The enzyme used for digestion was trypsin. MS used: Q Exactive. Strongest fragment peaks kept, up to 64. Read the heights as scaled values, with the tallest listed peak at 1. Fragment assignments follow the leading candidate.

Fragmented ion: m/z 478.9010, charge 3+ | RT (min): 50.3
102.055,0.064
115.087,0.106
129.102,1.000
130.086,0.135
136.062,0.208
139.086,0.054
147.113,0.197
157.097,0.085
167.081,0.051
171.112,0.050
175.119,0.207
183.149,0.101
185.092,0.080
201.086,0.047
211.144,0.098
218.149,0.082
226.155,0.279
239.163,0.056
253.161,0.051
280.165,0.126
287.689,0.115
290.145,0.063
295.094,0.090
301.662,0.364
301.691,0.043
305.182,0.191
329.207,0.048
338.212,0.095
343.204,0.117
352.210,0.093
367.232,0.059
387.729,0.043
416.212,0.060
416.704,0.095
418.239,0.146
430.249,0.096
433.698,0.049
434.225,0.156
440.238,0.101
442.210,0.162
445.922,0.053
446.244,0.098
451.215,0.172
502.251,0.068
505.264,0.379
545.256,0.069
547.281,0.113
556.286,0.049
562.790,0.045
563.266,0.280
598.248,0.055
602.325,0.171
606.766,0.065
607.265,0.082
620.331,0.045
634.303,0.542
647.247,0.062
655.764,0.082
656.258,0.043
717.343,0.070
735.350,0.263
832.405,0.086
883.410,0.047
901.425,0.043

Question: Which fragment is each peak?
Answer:
102.06	imm. E
129.10	y1-H2O
130.09	y1-NH3
147.11	y1
218.15	y2
226.16	b2
253.16	b5-H3PO4 2+
305.18	y3
352.21	b7-H3PO4 2+
387.73	b8-H3PO4 2+
416.21	y4-H2O
416.70	y8 2+
434.23	y4
446.24	precursor-H3PO4 3+
451.22	y9-H3PO4 2+
545.26	y5-H2O
556.29	y11-H3PO4 2+
563.27	y5
620.33	y12-H3PO4 2+
634.30	y6
717.34	y7-H2O
735.35	y7
832.41	y8
901.43	y9-H3PO4

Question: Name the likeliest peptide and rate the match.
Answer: PKPLS[Phospho]PTAEESAK (confidence 0.99)